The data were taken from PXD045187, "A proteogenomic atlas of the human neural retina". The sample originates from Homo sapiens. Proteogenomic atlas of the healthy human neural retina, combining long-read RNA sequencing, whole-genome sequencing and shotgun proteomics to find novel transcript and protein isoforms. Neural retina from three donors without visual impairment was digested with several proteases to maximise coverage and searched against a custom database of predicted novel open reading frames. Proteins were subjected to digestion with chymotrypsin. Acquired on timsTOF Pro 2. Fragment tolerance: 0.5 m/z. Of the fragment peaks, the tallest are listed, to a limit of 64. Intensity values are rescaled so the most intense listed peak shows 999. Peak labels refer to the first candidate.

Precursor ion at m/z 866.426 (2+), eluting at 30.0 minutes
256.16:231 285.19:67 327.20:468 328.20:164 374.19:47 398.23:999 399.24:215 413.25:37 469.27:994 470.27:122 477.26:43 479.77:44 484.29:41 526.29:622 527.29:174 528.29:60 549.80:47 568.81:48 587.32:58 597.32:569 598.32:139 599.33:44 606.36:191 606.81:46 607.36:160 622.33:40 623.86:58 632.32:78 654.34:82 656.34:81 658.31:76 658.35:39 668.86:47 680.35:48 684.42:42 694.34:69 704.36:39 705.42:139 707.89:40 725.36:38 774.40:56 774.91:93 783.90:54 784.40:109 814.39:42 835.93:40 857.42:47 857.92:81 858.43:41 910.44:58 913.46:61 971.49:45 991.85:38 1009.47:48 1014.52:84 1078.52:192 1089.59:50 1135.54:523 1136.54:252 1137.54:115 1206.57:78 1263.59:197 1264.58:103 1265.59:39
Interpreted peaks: b3 at 256.16, b4 at 327.20, b5 at 398.23, b5 M+1 at 399.24, b6 at 469.27, b6 M+1 at 470.27, b7 at 526.29, b7 M+1 at 527.29, b8 at 597.32, b8 M+1 at 598.32, y5 at 606.36, y12++ at 632.32, b9 at 654.34, y6 at 705.42, y16++ at 774.40, precursor-H2O++ at 857.42, b12-H2O at 1009.47, y9 at 1078.52, y10 at 1135.54, y10 M+1 at 1136.54, y11 at 1206.57, y12 at 1263.59
First choice: [+42.0106]-AAAAAAGAGPEM[+15.9949]VRGQVF
Probability correct: 99%
Elemental formula: C74H118N22O24S; Theoretical neutral mass: 1730.8410 Da; Bonds covered: 10 of 17; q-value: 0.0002; Protein's organism: Homo sapiens; Order not fixed by the main ion series: A1-A2, P10-M12, R14-F18